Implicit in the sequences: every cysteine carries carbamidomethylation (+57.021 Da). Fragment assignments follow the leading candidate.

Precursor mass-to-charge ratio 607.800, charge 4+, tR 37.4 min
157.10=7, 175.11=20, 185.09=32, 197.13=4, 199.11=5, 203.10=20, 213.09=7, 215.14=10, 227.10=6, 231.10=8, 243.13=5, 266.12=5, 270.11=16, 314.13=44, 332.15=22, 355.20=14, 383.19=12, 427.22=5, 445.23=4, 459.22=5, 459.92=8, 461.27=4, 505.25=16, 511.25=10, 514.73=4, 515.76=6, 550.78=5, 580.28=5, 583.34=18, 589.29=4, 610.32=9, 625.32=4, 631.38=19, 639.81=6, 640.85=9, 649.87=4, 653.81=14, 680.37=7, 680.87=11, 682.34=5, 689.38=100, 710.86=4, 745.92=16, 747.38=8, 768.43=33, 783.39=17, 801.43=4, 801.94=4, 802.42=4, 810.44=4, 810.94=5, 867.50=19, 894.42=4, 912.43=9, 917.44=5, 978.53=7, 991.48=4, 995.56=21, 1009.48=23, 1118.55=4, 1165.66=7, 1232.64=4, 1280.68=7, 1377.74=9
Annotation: 625.32 = y5 | 682.34 = y6 +G | 783.39 = y7 +T | 912.43 = y8 +E | 1009.48 = y9 +P | 505.25 = y9++ | 266.12 = b2 +HQ | 459.22 = b8++ | 515.76 = b9++ +I | 589.29 = b10++ +F | 653.81 = b11++ +E | 383.19 = y7-H2O++ | 894.42 = y8-H2O | 991.48 = y9-H2O | 747.38 = y13-H2O++ | 580.28 = b10-H2O++
Best candidate: HQHGDKVDIFEIPETGEYSVK
Certainty: 0.99
Formula: C108H162N28O36
Theoretical neutral mass: 2427.1707 Da
Explained intensity: 19%
Backbone bonds with an ion: 10 of 20
Source protein: Fatty acid synthase subunit alpha (FAS2, P19097)
Organism: Saccharomyces cerevisiae
Precursor neutral mass: 2427.171 Da
Order not fixed by the main ion series: H1-Q2, H3-D8, E17-K21

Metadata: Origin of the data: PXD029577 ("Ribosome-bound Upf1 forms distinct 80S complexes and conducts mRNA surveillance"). Organism: Saccharomyces cerevisiae. Sample details: method: Orbitrap Fusion Lumos, C-terminal FLAG tag dataset. Digestion protease: trypsin.